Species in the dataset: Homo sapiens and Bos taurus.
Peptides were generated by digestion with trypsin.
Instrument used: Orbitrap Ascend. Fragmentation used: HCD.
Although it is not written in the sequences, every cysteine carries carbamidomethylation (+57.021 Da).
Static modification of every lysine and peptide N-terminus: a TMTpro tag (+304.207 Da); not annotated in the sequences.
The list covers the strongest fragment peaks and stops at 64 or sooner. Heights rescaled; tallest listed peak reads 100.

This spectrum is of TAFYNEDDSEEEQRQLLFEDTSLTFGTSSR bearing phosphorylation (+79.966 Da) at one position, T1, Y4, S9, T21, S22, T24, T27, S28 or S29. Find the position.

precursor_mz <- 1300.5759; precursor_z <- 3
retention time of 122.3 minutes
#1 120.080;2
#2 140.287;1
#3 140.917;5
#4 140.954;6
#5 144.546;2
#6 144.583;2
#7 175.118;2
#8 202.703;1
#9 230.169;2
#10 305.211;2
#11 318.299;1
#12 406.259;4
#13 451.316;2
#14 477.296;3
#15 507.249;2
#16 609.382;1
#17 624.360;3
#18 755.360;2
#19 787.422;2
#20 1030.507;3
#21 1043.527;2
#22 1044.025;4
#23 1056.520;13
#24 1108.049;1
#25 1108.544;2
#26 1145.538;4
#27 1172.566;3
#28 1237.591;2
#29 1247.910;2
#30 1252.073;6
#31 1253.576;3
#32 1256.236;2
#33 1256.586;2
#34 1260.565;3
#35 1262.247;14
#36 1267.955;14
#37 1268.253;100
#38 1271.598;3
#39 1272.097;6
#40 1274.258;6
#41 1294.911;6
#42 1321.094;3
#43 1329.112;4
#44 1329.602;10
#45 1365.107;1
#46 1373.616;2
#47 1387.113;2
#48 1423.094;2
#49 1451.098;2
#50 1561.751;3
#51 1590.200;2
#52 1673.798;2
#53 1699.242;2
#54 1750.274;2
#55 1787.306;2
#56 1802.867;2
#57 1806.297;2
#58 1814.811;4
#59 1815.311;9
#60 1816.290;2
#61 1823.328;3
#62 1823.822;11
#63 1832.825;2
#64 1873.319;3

Supporting ion data: b6+ at 1030.507, b7+ at 1145.538 and b8+ at 1260.565. Fit: S9, not Y4. The modification must be on S9, not on T1, to fit b1+ at 406.259, b3+ at 624.360 and b7+ at 1145.538. Agreement with y18++ at 1043.527, y10+ at 1056.520 and y20++ at 1172.566 is found for S9 but not for T21. With the modification at S9, the peptide reads TAFYNEDDS[Phospho]EEEQRQLLFEDTSLTFGTSSR.

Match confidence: 99%
Annotated peaks:
120.080 → Imm-F
175.118 → y1+
305.211 → cleaved tag
406.259 → b1+
477.296 → b2+
507.249 → y5+
624.360 → b3+
755.360 → y7+
787.422 → b4+
1030.507 → b6+
1043.527 → y18++
1044.025 → y18++ isotope
1056.520 → y10+
1108.049 → y19++
1108.544 → y19++ isotope
1145.538 → b7+
1172.566 → y20++
1260.565 → b8+
1271.598 → y22-H3PO4++
1272.097 → y22-H3PO4++ isotope
1294.911 → precursor-NH3+++
1329.112 → y23-H3PO4++
1329.602 → b9-H3PO4+
1365.107 → b19++
1373.616 → b20-H3PO4++